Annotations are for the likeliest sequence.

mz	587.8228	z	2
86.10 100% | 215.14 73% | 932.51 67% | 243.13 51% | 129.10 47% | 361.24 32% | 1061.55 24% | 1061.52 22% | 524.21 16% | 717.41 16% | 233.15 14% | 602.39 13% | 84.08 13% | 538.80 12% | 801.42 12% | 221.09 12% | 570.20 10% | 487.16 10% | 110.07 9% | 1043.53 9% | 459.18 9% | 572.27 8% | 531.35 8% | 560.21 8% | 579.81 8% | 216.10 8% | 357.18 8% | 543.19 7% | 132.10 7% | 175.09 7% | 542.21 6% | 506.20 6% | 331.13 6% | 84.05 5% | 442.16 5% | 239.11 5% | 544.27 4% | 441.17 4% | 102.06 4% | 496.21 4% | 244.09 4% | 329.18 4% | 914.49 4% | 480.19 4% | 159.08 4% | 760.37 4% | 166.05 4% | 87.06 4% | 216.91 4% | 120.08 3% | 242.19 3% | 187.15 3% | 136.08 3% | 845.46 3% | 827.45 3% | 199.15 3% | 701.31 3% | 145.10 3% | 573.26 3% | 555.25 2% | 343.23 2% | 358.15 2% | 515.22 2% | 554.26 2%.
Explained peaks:
m/z 132.10: y1
m/z 233.15: y2
m/z 361.24: y3
m/z 531.35: y5
m/z 602.39: y6
m/z 717.41: y7
m/z 932.51: y9
m/z 1061.55: y10
m/z 243.13: b2
m/z 573.26: b5
m/z 701.31: b7
m/z 1043.53: b10
m/z 343.23: y3-H2O
m/z 827.45: y8-H2O
m/z 914.49: y9-H2O
m/z 555.25: b5-H2O
m/z 215.14: a2
m/z 216.10: internal SQ
m/z 242.19: internal IK
m/z 244.09: internal QD
m/z 331.13: internal SQD
m/z 357.18: internal DAGI
m/z 84.05: Imm-E-H2O
m/z 84.08: Imm-K-NH3
m/z 86.10: Imm-L/I
m/z 102.06: Imm-E
Candidate: IESQDAGIKTI
Reliability: confident
Modifications: none
Molecular formula: C50H87N13O19
Intensity explained: 63%
Order not fixed by the main ion series: S3-Q4

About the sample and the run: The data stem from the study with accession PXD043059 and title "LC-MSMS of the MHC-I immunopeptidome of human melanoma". The sample analysed here came from Homo sapiens. Conditions of this sample: extract: MHC class I immunoprecipitated peptides. Enzyme: none (no digestion step). The experiment used orbitrap as its mass spectrometer.